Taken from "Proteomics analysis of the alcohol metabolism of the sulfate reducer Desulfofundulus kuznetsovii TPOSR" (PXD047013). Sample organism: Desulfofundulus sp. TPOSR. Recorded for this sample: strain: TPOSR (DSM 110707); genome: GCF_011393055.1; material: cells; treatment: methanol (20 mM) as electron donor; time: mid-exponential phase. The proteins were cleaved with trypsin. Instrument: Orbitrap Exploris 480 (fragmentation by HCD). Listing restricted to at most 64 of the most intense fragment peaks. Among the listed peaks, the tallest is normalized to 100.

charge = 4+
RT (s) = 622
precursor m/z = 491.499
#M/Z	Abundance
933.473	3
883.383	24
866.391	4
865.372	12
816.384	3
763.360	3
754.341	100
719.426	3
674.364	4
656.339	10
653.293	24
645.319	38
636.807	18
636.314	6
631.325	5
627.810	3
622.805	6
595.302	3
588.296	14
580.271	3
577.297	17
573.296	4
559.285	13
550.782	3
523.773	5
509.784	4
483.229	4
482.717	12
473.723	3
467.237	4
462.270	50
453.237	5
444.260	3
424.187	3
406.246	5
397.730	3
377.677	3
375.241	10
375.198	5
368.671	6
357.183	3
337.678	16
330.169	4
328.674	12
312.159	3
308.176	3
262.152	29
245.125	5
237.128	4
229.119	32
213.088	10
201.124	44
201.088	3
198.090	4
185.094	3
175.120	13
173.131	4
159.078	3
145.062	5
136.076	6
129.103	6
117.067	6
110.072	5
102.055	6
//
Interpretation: GSAESHKHVLENPDSISR (0.99)
Mods: none | Formula: C81H131N27O30 | Calculated mass: 1961.9555 Da | Matched intensity: 53% | Neutral mass: 1961.967 Da | Peptide ends: one end was not made by the enzyme | Order taken from the database: G1-S2, A3-V9
Ions assigned:
- y4, 462.270
- internal SI, 201.124
- b12++, 645.319
- y2, 262.152
- b12-NH3++, 636.807
- y5, 577.297
- y6++, 337.678
- b11++, 588.296
- y5-H2O, 559.285
- y1, 175.120
- y6-H2O++, 328.674
- internal PD, 213.088
- y6-H2O, 656.339
- y3, 375.241
- a2, 117.067
- b12-H2O++, 636.314
- imm E, 102.055
- imm H, 110.072
- b10++, 523.773
- y2-NH3, 245.125
- b2, 145.062
- b3-H2O, 198.090
- b9++, 467.237
- internal SI-CO, 173.131
- internal PD-CO, 185.094
- y4-H2O, 444.260
- internal AE, 201.088
- b8-H2O, 816.384
- internal SA, 159.078